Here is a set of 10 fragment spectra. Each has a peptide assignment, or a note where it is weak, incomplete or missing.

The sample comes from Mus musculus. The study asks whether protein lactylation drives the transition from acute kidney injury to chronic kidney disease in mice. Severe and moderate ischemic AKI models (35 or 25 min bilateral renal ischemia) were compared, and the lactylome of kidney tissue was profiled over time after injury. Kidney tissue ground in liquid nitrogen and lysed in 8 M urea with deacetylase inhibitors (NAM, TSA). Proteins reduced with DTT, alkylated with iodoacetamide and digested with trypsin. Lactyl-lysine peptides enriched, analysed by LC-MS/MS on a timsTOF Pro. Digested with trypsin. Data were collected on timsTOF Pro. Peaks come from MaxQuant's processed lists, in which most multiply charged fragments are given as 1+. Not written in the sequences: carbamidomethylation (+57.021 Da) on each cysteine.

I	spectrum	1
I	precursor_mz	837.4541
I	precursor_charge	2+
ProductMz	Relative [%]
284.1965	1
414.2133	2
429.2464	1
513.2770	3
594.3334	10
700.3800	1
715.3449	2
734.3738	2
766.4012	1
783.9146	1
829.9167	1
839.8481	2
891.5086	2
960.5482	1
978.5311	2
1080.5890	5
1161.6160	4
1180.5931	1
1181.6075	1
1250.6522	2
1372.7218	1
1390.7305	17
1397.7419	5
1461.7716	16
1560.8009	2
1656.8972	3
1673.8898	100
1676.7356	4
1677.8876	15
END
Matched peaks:
y10	1161.6160
y12	1397.7419
y13	1560.8009
b3	414.2133
b4	513.2770
b6	715.3449
p	1673.8898
Top candidate: LYHVSDSEGK(lac)LVVR
Match probability: 35%
Not ruled out: none in contention

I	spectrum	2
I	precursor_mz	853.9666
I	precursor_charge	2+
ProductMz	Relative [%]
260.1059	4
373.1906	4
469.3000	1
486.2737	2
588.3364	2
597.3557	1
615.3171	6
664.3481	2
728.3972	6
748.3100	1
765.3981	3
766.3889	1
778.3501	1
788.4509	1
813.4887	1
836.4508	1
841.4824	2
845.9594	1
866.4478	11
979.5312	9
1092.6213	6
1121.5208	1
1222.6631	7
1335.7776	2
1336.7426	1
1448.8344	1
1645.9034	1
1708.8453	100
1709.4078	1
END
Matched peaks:
y5	664.3481
y6	765.3981
y7	866.4478
y8	979.5312
y9	1092.6213
y13++	788.4509
b2	260.1059
b3	373.1906
b4	486.2737
b5	615.3171
b6	728.3972
b7	841.4824
a7	813.4887
int(LLEI)	469.3000
Top candidate: MQLLEIITTDK(hib)TSK
Match probability: 85%
Not ruled out: none in contention

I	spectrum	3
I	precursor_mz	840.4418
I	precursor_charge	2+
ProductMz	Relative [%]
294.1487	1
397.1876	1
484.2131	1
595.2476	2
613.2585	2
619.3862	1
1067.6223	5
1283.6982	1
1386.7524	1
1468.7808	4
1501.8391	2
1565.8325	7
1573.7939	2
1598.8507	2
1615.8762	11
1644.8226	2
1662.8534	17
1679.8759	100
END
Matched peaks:
y2	294.1487
y5	619.3862
y8	1067.6223
y10	1283.6982
y12	1468.7808
y13	1565.8325
b4	397.1876
b5	484.2131
b6	613.2585
b12	1386.7524
y13-CH4SO	1501.8391
b6-H2O	595.2476
p	1679.8759
Top candidate: NPNASEPK(hib)HLLVM(ox)K
Match probability: 80%
Not ruled out: none in contention

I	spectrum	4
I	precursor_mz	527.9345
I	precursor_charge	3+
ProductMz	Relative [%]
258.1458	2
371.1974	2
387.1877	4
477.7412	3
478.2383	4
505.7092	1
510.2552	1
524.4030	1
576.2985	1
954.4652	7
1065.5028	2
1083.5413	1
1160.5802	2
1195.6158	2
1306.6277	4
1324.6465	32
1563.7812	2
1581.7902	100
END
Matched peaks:
y5	576.2985
y9	954.4652
y9++	477.7412
y11	1195.6158
y12	1324.6465
b2	258.1458
b3	387.1877
y10-NH3	1065.5028
y12-H2O	1306.6277
p	1581.7902
int(PGSHV)	478.2383
Top candidate: GK(lac)ELQPGSHVQSDK
Match probability: 40%
Not ruled out: none in contention

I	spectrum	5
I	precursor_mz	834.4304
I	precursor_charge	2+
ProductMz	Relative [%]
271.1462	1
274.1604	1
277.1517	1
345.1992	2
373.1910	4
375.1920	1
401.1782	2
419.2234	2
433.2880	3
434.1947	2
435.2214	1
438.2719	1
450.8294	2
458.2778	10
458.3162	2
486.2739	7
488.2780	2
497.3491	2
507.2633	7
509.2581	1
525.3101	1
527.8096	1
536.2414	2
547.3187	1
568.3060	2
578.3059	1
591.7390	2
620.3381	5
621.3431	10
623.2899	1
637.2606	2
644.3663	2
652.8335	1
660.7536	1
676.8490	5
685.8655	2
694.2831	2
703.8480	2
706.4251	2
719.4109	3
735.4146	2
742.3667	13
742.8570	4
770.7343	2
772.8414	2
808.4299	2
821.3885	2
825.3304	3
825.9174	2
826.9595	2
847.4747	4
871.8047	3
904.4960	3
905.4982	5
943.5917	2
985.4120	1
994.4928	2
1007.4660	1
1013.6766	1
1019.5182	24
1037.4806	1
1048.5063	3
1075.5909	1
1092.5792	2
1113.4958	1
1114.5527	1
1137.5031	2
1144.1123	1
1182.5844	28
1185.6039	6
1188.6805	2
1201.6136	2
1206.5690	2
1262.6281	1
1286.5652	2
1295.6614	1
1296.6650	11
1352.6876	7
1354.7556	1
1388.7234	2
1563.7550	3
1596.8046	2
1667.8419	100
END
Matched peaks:
y3	507.2633
y4	620.3381
y5	719.4109
y6	847.4747
y7	904.4960
y8	1019.5182
y9	1182.5844
y10	1295.6614
y11	1352.6876
y11++	676.8490
y12++	742.3667
y13	1596.8046
b4	373.1910
b5	486.2739
b8	821.3885
b10	1048.5063
a5	458.2778
p-NH3++	825.9174
p	1667.8419
Top candidate: ALMGLYN(deam)GQVLCK(lac)K
Match probability: 40%
Not ruled out: none in contention

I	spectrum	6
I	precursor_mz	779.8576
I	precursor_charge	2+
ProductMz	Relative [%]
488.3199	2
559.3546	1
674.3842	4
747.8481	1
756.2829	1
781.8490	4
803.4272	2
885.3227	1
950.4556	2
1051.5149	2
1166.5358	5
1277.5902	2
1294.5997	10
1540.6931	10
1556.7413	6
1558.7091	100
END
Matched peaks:
y3	488.3199
y4	559.3546
y5	674.3842
y6	803.4272
y7	950.4556
y8	1051.5149
y9	1166.5358
y10	1294.5997
b6	756.2829
b7	885.3227
y10-NH3	1277.5902
p	1558.7091
Top candidate: YTQDTM(ox)EDAVK(hib)R
Match probability: 90%
Not ruled out: none in contention

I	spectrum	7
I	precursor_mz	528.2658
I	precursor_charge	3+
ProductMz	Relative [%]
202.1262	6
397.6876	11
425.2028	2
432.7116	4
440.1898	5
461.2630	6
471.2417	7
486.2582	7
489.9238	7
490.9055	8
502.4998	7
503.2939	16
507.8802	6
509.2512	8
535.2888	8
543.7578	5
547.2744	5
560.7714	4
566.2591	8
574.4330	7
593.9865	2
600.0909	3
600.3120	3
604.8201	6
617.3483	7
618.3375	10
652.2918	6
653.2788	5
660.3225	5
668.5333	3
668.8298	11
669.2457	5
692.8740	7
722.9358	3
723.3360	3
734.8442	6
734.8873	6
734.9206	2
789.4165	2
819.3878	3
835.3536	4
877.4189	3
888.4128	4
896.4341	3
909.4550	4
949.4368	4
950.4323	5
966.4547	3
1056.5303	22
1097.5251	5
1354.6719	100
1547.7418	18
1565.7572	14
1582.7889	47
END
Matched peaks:
y3	503.2939
y6	789.4165
y11	1354.6719
y12+++	489.9238
b5	566.2591
b7++	397.6876
b9	966.4547
y4-NH3	600.3120
y11-H2O++	668.8298
p	1582.7889
Top candidate: DLEAHIDTANK(hib)NR
Match probability: 40%
Not ruled out: none in contention

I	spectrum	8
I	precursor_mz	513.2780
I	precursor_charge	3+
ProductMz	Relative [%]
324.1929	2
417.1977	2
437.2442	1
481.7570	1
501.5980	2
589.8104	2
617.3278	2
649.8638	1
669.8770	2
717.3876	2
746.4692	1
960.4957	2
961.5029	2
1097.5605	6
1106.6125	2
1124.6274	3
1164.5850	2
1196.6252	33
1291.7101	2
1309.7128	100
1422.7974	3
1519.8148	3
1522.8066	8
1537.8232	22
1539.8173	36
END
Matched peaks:
y5	617.3278
y7	960.4957
y8	1097.5605
y9	1196.6252
y10	1309.7128
y10+++	437.2442
y11	1422.7974
b9	1164.5850
y9-H2O++	589.8104
y10-H2O	1291.7101
b3-H2O	324.1929
p	1537.8232
y7 isotope	961.5029
Top candidate: DLIVHK(hib)EENLNK
Match probability: 90%
Not ruled out: none in contention

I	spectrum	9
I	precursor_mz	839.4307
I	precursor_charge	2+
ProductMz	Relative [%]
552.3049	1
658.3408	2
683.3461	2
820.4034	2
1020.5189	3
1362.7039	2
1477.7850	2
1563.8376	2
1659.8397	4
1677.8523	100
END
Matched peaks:
y4	552.3049
y5	683.3461
y6	820.4034
y8	1020.5189
y10	1362.7039
b5	658.3408
p	1677.8523
Top candidate: DSIQK(hib)SLHMYLEK
Match probability: 40%
Not ruled out: none in contention

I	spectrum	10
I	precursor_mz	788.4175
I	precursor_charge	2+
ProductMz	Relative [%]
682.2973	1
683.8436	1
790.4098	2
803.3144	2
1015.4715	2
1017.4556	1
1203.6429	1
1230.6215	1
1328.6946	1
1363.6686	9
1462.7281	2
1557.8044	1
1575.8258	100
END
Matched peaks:
y10	1203.6429
y11	1363.6686
y12	1462.7281
b6	682.2973
b9	1015.4715
p	1575.8258
Top candidate: LVCGDHSFVK(hib)VTK
Match probability: 35%
Not ruled out: none in contention